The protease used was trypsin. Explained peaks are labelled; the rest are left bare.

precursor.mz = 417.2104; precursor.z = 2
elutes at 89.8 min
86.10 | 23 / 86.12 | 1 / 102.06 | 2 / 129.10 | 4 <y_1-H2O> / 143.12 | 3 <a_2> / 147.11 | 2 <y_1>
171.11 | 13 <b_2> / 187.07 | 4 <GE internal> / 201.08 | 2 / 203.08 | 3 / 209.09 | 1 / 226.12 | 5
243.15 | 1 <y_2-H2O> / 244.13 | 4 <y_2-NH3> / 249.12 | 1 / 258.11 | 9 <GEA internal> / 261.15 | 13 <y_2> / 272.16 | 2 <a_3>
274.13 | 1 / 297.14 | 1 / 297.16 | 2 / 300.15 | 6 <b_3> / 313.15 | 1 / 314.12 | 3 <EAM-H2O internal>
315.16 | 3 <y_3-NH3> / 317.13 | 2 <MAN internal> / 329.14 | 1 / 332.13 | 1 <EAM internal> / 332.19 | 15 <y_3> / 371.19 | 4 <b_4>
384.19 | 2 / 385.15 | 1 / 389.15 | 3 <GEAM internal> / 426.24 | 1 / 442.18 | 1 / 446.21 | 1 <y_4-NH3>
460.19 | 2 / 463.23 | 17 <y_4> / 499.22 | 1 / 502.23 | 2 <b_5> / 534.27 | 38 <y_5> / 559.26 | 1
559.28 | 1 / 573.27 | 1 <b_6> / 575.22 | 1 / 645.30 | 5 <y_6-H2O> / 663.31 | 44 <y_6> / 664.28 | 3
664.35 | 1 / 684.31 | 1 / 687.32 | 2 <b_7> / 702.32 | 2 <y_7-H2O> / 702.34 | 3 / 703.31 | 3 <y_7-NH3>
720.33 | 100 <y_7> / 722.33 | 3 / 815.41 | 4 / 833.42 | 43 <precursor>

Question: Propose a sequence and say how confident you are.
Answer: LGEAMANK (near certain)

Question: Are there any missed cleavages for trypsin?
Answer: None were missed.

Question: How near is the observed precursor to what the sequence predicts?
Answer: From the calculated m/z, 417.2129, an error of -6.0 ppm follows.

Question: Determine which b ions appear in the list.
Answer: b2, b3, b4, b5, b6 and b7.